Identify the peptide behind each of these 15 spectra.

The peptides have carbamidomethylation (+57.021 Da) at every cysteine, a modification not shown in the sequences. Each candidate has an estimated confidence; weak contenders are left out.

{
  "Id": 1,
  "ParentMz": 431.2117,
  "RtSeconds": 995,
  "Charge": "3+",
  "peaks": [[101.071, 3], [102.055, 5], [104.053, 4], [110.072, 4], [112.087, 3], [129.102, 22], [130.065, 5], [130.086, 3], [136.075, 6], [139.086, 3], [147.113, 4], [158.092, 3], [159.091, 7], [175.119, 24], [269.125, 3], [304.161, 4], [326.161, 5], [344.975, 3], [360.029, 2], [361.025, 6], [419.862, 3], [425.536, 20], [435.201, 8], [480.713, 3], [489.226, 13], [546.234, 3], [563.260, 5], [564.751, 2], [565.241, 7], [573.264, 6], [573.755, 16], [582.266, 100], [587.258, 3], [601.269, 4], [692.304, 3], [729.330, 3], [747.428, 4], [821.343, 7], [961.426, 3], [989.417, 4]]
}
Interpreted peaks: 175.12 = y1+ +R, 304.16 = y2+ +E, 435.20 = y3+ +M, 563.26 = y4+ +Q, 692.30 = y5+ +E, 821.34 = y6+ +E, 489.23 = y7++ +R, 582.27 = y8++ +W, 158.09 = b2++ +KW, 546.23 = y4-NH3+, 480.71 = y7-NH3++, 573.26 = y8-H2O++, 573.76 = y8-NH3++, 425.54 = parent-NH3+++, 601.27 = internal WREE, 101.07 = imm. Q, 102.06 = imm. E, 104.05 = imm. M, 112.09 = imm. R-NH3, 159.09 = imm. W
Proposed peptide: KWREEQMER [0.99]
Monoisotopic mass: 1290.6139 Da

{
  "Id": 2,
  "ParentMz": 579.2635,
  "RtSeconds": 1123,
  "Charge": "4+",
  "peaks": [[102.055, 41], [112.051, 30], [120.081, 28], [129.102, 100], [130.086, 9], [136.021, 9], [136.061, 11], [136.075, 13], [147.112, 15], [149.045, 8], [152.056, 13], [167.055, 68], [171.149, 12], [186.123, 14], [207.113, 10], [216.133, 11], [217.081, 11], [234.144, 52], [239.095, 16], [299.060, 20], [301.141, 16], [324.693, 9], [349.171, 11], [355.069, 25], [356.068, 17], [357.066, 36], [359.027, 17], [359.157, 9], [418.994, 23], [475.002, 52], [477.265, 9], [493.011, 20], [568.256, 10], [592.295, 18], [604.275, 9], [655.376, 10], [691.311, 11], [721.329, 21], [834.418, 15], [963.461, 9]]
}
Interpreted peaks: 147.11 = y1+ +K, 234.14 = y2+ +S, 349.17 = y3+ +D, 477.27 = y4+ +K, 592.30 = y5+ +D, 721.33 = y6+ +E, 834.42 = y7+ +L, 963.46 = y8+ +E, 186.12 = b2+ +GK, 568.26 = b10++, 129.10 = y1-H2O+, 130.09 = y1-NH3+, 216.13 = y2-H2O+, 359.16 = internal DKD, 102.06 = imm. E, 120.08 = imm. F
Proposed peptide: GKKQSFDDNDSEELEDKDSK [0.99]
Monoisotopic mass: 2313.0244 Da

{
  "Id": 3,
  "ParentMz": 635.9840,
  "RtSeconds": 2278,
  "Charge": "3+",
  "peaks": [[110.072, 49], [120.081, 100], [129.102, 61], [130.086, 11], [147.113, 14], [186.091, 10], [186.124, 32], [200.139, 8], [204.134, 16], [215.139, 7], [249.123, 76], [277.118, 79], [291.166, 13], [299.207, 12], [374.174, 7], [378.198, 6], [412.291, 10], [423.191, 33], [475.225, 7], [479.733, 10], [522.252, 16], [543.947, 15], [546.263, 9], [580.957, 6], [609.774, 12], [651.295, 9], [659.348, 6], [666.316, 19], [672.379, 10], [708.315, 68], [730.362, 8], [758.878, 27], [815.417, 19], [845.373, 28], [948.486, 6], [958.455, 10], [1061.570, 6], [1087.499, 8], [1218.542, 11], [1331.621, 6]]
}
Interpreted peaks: 147.11 = y1+ +K, 204.13 = y2+ +G, 291.17 = y3+ +S, 378.20 = y4+ +S, 522.25 = y6+ +GS, 651.30 = y7+ +E, 708.32 = y8+ +G, 845.37 = y9+ +H, 423.19 = y9++, 958.46 = y10+ +L, 479.73 = y10++, 1087.50 = y11+ +E, 1218.54 = y12+ +M, 609.77 = y12++, 1331.62 = y13+ +L, 666.32 = y13++, 730.36 = y14++ +K, 758.88 = y15++ +G, 815.42 = y16++ +L, 543.95 = y16+++, 277.12 = b2+ +FE, 948.49 = b8+, 1061.57 = b9+ +L, 129.10 = y1-H2O+, 130.09 = y1-NH3+, 186.12 = y2-H2O+, 249.12 = a2+, 299.21 = internal LGK, 374.17 = internal LME, 412.29 = internal LGKL, 110.07 = imm. H, 120.08 = imm. F
Proposed peptide: FELGKLMELHGEGSSSGK [0.99]
Monoisotopic mass: 1904.9302 Da

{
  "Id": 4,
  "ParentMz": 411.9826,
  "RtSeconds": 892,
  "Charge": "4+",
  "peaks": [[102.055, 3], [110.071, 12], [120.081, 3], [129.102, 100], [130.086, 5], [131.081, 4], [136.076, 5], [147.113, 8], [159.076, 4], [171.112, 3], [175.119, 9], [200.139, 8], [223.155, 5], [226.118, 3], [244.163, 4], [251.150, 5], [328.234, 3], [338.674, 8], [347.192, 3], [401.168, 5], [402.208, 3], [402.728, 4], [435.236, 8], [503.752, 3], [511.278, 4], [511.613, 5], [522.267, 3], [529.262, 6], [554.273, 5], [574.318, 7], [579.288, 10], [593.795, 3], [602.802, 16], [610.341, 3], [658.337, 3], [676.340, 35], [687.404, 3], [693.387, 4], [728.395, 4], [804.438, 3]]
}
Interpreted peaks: 175.12 = y1+ +R, 435.24 = y3+ +PY, 522.27 = y4+ +S, 579.29 = y5+ +G, 676.34 = y6+ +P, 338.67 = y6++, 804.44 = y7+ +K, 503.75 = y9++ +SD, 554.27 = y10++ +T, 602.80 = y11++ +P, 402.21 = y11+++, 511.28 = y14+++ +KAK, 658.34 = y6-H2O+, 593.80 = y11-H2O++, 328.23 = internal KAK, 401.17 = internal PTSD, 529.26 = internal PTSDK, 136.08 = imm. Y, 511.61 = y14+++ 13C
Proposed peptide: IKAKPTSDKPGSPYR [0.99]
Monoisotopic mass: 1643.8995 Da

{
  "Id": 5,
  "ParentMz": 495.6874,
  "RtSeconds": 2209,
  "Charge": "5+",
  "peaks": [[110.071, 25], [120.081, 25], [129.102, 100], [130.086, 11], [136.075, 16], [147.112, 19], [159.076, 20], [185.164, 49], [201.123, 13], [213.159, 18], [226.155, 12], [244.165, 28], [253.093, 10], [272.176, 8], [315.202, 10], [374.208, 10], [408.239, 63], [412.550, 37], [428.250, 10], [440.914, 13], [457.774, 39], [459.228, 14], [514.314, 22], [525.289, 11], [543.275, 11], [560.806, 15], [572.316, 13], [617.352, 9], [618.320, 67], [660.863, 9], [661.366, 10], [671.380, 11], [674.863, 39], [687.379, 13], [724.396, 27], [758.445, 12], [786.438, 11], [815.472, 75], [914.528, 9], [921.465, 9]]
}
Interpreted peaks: 147.11 = y1+ +K, 244.17 = y2+ +P, 758.45 = y7+, 815.47 = y8+ +G, 408.24 = y8++, 457.77 = y9++ +V, 514.31 = y10++ +L, 428.25 = b4+, 543.28 = b5+ +D, 560.81 = b10++, 374.21 = b10+++, 618.32 = b11++ +D, 412.55 = b11+++, 674.86 = b12++ +L, 724.40 = b13++ +V, 129.10 = y1-H2O+, 130.09 = y1-NH3+, 226.16 = y2-H2O+, 159.08 = a2+, 185.16 = internal LV-CO, 213.16 = internal LV, 253.09 = internal HD, 110.07 = imm. H
Proposed peptide: DAKLDKAQIHDLVLVGGSTRIPK [0.99]
Monoisotopic mass: 2473.4017 Da

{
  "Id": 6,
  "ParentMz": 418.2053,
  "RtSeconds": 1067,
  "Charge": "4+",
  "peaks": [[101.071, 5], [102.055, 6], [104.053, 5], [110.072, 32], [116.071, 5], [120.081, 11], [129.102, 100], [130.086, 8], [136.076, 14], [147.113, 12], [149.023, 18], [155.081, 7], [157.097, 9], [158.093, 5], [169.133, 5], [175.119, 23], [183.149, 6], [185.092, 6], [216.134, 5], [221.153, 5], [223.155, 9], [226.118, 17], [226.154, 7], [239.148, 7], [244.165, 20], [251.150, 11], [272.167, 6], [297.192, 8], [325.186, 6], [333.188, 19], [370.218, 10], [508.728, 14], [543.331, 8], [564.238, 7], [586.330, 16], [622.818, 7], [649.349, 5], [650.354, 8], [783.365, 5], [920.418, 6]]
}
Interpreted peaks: 175.12 = y1+ +R, 333.19 = y3+ +TG, 543.33 = y5+ +PI, 272.17 = y5++, 158.09 = b3++ +RGT, 564.24 = b10++, 101.07 = imm. Q, 110.07 = imm. H
Proposed peptide: RGTLCHGCGQPITGR [0.90]
Monoisotopic mass: 1668.7937 Da

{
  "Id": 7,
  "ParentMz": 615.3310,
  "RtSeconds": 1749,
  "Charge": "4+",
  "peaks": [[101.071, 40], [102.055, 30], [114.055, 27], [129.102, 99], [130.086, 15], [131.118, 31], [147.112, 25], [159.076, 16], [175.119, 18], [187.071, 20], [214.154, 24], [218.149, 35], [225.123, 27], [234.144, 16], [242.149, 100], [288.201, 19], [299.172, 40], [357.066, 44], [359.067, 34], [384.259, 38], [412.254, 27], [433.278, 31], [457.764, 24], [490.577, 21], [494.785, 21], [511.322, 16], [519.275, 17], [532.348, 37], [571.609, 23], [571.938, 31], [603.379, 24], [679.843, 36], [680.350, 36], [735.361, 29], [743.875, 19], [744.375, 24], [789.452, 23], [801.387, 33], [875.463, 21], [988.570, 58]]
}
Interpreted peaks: 147.11 = y1+ +K, 234.14 = y2+ +S, 433.28 = y4+ +AK, 532.35 = y5+ +V, 603.38 = y6+ +A, 789.45 = y8+ +DA, 242.15 = b2+ +QL, 129.10 = y1-H2O+, 130.09 = y1-NH3+, 225.12 = b2-NH3+, 101.07 = a1+, 214.15 = a2+, 102.06 = imm. E
Proposed peptide: QLEEKEKLLATEQEDAAVAKSK [0.90]
Monoisotopic mass: 2457.2962 Da

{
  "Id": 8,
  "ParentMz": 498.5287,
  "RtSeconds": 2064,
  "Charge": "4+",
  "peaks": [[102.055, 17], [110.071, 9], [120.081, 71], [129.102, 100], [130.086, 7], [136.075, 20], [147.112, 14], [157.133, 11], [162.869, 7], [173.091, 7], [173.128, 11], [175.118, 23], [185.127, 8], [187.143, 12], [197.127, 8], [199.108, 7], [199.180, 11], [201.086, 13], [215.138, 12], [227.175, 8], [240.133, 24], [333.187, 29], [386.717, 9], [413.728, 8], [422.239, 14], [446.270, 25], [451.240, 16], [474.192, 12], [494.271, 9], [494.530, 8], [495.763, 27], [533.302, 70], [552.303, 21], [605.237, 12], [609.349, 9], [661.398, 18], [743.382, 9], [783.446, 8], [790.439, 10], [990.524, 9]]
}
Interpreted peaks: 175.12 = y1+ +R, 333.19 = y3+ +SA, 446.27 = y4+ +I, 533.30 = y5+ +S, 661.40 = y6+ +K, 790.44 = y7+ +E, 990.52 = y9+ +AE, 495.76 = y9++, 552.30 = y10++ +L, 386.72 = y7-H2O++, 451.24 = y8-H2O++, 240.13 = b2-NH3+, 120.08 = b2-H2O++, 494.27 = parent-NH3++++, 157.13 = internal LA-CO, 173.09 = internal AE-CO, 185.13 = internal LA, 199.18 = internal LL-CO, 201.09 = internal AE, 227.18 = internal LL, 102.06 = imm. E
Proposed peptide: QKKFDQLLAEEKSISAR [0.99]
Monoisotopic mass: 1990.0847 Da

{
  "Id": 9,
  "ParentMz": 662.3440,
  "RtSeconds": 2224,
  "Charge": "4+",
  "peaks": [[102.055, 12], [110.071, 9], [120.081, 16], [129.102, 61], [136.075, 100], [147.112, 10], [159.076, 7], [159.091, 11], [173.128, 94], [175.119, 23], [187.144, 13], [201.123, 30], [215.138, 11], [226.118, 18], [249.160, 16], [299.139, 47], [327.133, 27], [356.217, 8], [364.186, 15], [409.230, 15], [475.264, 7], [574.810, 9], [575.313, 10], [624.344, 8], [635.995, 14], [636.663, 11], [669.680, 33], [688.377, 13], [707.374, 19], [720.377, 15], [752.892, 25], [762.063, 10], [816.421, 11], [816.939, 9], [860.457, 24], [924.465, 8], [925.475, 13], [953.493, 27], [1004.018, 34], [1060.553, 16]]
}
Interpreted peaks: 175.12 = y1+ +R, 574.81 = y10++, 624.34 = y11++ +V, 688.38 = y12++ +Q, 752.89 = y13++ +E, 816.94 = y14++ +K, 860.46 = y15++ +S, 953.49 = y17++ +GE, 636.00 = y17+++, 1004.02 = y18++ +T, 669.68 = y18+++, 1060.55 = y19++ +I, 707.37 = y19+++, 201.12 = b2+ +SI, 364.19 = b3+ +Y, 173.13 = a2+, 159.08 = internal TG, 187.14 = internal IT-CO, 215.14 = internal IT, 299.14 = internal YY-CO, 327.13 = internal YY, 102.06 = imm. E, 120.08 = imm. F, 136.08 = imm. Y, 575.31 = y10++ 13C
Proposed peptide: SIYYITGESKEQVANSAFVERVR [0.99]
Monoisotopic mass: 2645.3449 Da

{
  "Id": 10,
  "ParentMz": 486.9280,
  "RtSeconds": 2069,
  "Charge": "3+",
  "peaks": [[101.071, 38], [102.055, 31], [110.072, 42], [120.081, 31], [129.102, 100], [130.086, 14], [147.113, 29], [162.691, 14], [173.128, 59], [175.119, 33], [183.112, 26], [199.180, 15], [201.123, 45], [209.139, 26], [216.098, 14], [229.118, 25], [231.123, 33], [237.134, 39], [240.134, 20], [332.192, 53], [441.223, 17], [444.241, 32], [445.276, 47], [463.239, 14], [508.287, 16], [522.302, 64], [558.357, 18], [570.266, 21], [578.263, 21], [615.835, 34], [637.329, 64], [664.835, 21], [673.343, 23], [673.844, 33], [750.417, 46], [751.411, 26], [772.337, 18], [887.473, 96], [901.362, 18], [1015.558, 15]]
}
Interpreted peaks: 175.12 = y1+ +R, 522.30 = y4+ +FSL, 637.33 = y5+ +D, 750.42 = y6+ +I, 887.47 = y7+ +H, 444.24 = y7++, 1015.56 = y8+ +K, 508.29 = y8++, 615.84 = y10++ +SQ, 673.34 = y11++ +D, 229.12 = b2+ +LD, 664.84 = y11-NH3++, 201.12 = a2+, 216.10 = internal SQ, 101.07 = imm. Q, 110.07 = imm. H, 120.08 = imm. F, 673.84 = y11++ 13C
Proposed peptide: LDSQKHIDFSLR [0.99]
Monoisotopic mass: 1457.7627 Da

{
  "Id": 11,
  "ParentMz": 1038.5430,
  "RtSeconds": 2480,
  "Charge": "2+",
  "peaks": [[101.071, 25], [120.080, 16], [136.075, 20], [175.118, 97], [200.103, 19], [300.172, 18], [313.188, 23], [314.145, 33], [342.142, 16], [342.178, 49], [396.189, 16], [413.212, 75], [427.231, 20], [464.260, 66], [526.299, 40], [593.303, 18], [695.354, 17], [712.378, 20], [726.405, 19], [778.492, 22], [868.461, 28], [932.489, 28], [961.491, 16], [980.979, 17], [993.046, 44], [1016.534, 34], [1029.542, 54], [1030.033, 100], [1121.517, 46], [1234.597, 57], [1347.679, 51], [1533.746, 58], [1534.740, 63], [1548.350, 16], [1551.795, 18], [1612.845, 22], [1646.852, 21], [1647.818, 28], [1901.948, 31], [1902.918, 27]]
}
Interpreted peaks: 175.12 = y1+ +R, 464.26 = y4+ +AAF, 593.30 = y5+ +E, 342.18 = b3+ +VNQ, 413.21 = b4+ +A, 526.30 = b5+ +I, 712.38 = b6+ +W, 1612.85 = b14+, 1901.95 = b17+ +AAF, 961.49 = y9-NH3+, 1121.52 = y10-NH3+, 1234.60 = y11-NH3+, 1347.68 = y12-NH3+, 1533.75 = y13-NH3+, 1646.85 = y14-NH3+, 396.19 = b4-NH3+, 695.35 = b6-NH3+, 1029.54 = parent-H2O++, 1030.03 = parent-NH3++, 200.10 = internal QA, 300.17 = internal IW, 313.19 = internal QAI, 314.15 = internal NQA, 427.23 = internal NQAI, 101.07 = imm. Q, 120.08 = imm. F, 1534.74 = y13-NH3+ 13C
Proposed peptide: VNQAIWLLCTGAREAAFR [0.90]
Monoisotopic mass: 2075.0735 Da

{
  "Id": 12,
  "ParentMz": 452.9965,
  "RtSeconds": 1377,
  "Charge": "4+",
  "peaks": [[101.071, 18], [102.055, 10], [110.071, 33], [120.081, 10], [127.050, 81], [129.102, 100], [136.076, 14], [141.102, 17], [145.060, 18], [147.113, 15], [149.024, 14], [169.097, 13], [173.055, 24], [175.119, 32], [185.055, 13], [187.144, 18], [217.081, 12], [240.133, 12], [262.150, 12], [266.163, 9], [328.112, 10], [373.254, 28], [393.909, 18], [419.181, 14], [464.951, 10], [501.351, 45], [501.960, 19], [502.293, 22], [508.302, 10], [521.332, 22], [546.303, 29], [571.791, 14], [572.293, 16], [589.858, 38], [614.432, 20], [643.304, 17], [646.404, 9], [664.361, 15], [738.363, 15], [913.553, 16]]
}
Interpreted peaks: 175.12 = y1+ +R, 373.25 = y3+ +VV, 501.35 = y4+ +K, 614.43 = y5+ +L, 913.55 = y8+ +NNA, 521.33 = y9++ +K, 589.86 = y10++ +H, 646.40 = y11++ +L, 464.95 = y12+++ +T, 546.30 = y14+++ +DE, 173.06 = b2+ +GD, 145.06 = a2+, 102.06 = imm. E, 110.07 = imm. H
Proposed peptide: GDDETLHKNNALKVVR [0.99]
Monoisotopic mass: 1807.9541 Da

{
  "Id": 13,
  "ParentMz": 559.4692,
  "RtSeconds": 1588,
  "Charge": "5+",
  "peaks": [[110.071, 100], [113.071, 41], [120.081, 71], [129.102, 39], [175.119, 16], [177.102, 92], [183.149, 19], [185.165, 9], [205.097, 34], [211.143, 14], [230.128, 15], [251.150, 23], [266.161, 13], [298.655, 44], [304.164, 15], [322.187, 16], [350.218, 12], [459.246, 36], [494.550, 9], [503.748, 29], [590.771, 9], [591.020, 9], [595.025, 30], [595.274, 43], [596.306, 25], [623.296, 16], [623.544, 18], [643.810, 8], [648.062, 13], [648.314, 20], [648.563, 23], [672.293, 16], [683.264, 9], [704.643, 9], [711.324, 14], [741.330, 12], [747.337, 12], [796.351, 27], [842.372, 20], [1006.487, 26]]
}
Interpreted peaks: 175.12 = y1+ +R, 322.19 = y2+ +F, 459.25 = y3+ +H, 230.13 = y3++, 596.31 = y4+ +H, 298.66 = y4++, 711.32 = y5+ +D, 842.37 = y6+ +M, 672.29 = y11++, 704.64 = y18+++, 747.34 = y19+++ +K, 205.10 = b2+ +GF, 304.16 = b3+ +V, 177.10 = a2+, 251.15 = internal LH, 266.16 = internal HK, 350.22 = internal VLH, 110.07 = imm. H, 120.08 = imm. F
Proposed peptide: GFVLHKSKSEEAHAEDSVMDHHFR [0.90]
Monoisotopic mass: 2792.3089 Da

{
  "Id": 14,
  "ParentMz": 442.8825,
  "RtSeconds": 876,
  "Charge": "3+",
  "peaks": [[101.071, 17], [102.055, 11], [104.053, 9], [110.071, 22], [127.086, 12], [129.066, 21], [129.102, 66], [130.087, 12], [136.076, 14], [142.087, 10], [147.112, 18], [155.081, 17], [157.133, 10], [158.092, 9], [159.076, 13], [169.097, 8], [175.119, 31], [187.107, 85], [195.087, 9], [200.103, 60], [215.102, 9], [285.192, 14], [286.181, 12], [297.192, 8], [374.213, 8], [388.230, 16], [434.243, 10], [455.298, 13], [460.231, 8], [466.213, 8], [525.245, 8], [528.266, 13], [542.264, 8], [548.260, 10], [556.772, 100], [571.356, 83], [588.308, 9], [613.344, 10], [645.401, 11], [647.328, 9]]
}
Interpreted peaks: 175.12 = y1+ +R, 388.23 = y4+ +AAA, 647.33 = y6+ +QM, 528.27 = y9++ +HRD, 556.77 = y10++ +G, 215.10 = b2+ +DV, 158.09 = y1-NH3+, 548.26 = b5-NH3+, 187.11 = a2+, 466.21 = internal GHRD, 101.07 = imm. Q, 104.05 = imm. M, 110.07 = imm. H
Proposed peptide: DVGHRDQMAAAR [0.90]
Monoisotopic mass: 1325.6259 Da

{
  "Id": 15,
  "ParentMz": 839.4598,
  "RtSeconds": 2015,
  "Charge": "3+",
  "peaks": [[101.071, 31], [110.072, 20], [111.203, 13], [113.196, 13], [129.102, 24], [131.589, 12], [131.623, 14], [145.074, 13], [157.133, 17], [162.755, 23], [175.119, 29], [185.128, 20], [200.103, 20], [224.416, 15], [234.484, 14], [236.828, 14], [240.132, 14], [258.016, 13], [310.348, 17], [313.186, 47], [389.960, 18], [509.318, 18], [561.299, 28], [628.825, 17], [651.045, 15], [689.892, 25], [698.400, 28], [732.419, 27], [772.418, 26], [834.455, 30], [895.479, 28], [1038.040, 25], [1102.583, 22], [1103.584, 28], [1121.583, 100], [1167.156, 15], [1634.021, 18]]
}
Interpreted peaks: 175.12 = y1+ +R, 732.42 = y6+, 895.48 = y7+ +Y, 1121.58 = y9+ +PE, 561.30 = y9++, 185.13 = b2+ +LA, 313.19 = b3+ +Q, 698.40 = b12++, 689.89 = b12-NH3++, 157.13 = a2+, 200.10 = internal AQ, 101.07 = imm. Q
Proposed peptide: LAQIQQAKKEKEPEYTLLTER [0.90]
Monoisotopic mass: 2515.3646 Da

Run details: This sample is of Homo sapiens origin. The study examines PRMT5, a symmetric arginine dimethyltransferase, and its interacting nuclear and mitochondrial proteins in human cells, and evaluates arginine methylation of these partners. Recorded for this sample: treatment: untreated. The digesting enzyme was trypsin. Which instrument and fragmentation? Orbitrap Exploris 240 and HCD.